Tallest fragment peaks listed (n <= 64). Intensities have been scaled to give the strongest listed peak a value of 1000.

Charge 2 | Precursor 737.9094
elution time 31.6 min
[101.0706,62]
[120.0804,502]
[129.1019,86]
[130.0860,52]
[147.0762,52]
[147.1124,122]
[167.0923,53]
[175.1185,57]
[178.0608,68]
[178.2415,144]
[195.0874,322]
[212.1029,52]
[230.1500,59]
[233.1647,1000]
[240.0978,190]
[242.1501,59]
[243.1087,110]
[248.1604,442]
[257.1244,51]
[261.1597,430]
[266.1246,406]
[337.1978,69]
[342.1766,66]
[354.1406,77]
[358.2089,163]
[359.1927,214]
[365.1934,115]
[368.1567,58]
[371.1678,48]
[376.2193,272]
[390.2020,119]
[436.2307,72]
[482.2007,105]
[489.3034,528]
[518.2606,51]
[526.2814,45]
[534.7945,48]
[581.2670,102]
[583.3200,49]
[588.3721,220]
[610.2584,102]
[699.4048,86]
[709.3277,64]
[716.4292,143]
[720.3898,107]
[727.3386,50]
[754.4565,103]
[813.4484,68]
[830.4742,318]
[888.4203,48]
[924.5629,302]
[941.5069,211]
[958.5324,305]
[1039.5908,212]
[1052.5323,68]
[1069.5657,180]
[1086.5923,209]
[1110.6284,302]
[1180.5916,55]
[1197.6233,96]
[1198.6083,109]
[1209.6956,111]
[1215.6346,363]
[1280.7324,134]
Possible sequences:
1) GHAVAN[Deamidated]GLPVVAVNR (99%)
Modified residues: deamidation on N6
Error: -0.7 ppm
Share of listed intensity explained: 22%
Bonds covered: 7 of 14
Neutral mass: 1473.804 Da
Peaks accounted for: 175.1185 is y1, 754.4565 is y7, 924.5629 is y9, 1039.5908 is y10, 1110.6284 is y11, 1209.6956 is y12, 1280.7324 is y13, 195.0874 is b2, 266.1246 is b3, 365.1934 is b4, 436.2307 is b5, 167.0923 is a2, 337.1978 is a4, 242.1501 is int(AVA)

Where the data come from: The biological source of the sample is Prevotella intermedia ATCC 25611 = DSM 20706. Recorded for this sample: strain: ATCC 25611; medium: brain-heart infusion and tryptic soy broth with hemin, vitamin K and cysteine; time: 24 h growth. Proteins were proteolysed with trypsin. The spectra were recorded on Orbitrap Fusion Lumos.